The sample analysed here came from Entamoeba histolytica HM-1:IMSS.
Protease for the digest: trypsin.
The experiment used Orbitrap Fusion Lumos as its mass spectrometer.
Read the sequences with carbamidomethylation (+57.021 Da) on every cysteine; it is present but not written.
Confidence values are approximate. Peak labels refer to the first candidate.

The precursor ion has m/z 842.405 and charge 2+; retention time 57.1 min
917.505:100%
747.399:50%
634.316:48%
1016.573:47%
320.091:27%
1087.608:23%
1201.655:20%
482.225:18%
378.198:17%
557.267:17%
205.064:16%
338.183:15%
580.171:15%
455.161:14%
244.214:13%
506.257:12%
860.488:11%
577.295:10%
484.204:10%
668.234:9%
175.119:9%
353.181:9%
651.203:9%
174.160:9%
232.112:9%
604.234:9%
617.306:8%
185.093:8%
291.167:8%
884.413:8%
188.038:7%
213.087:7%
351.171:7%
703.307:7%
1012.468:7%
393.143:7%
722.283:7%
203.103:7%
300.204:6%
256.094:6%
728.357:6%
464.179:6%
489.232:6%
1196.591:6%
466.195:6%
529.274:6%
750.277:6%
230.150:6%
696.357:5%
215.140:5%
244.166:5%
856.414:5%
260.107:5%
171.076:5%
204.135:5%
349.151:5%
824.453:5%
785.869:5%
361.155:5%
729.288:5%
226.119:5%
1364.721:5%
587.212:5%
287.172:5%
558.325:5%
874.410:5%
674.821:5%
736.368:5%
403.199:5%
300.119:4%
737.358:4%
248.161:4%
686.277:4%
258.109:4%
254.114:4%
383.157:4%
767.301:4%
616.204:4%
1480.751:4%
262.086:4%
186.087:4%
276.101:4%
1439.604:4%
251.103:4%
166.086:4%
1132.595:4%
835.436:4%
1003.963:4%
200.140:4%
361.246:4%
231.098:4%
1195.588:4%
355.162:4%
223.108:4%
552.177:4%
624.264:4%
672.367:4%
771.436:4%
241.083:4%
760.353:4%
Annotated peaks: y2 = 204.14 | y3 = 291.17 | y4 = 378.20 | y5 = 506.26 | y6 = 577.30 | y7 = 634.32 | y8 = 747.40 | y9 = 860.49 | y10 = 917.51 | y11 = 1016.57 | y12 = 1087.61 | y13 = 1201.66 | y14 = 1364.72 | b2 = 205.06 | b3 = 320.09 | b6 = 668.23 | b7 = 767.30 | y5-17 = 489.23 | b3-64 = 256.09 | b5-17 = 580.17 | b6-64 = 604.23 | b6-17 = 651.20 | b7-64 = 703.31 | b7-17 = 750.28 | int. NA = 186.09 | int. YNA = 349.15 | int. DYN = 393.14 | int. DYNA = 464.18
Ranking:
* GM[Oxidation]DYNAVGILGAQSSGK [0.99]
Modified residues: oxidation on M2
Theoretical neutral mass: 1682.7934 Da
Intensity explained: 53%
Backbone bonds with an ion: 14 of 16
Measured neutral mass: 1682.795 Da
Order not shown by the fragments: G1-M2, G16-K17